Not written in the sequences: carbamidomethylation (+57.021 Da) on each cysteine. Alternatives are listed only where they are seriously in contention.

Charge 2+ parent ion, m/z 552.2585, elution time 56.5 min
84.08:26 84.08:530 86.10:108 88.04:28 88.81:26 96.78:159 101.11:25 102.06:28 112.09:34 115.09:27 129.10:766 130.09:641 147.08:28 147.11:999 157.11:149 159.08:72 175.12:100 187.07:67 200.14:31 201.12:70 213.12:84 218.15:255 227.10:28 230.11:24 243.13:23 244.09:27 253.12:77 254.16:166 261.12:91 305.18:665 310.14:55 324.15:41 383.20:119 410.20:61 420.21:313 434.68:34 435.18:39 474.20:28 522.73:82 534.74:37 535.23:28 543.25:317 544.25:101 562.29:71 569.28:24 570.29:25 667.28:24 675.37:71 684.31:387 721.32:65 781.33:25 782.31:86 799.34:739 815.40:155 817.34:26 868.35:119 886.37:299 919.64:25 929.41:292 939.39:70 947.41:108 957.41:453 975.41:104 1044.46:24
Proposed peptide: unidentified
Observed mass: 1102.502 Da

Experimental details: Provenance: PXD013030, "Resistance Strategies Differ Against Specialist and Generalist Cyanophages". Conditions of this sample: organism: Synechococcus; treatment: cyanophage infection. Proteins were subjected to digestion with trypsin. Acquired on Q Exactive with HCD.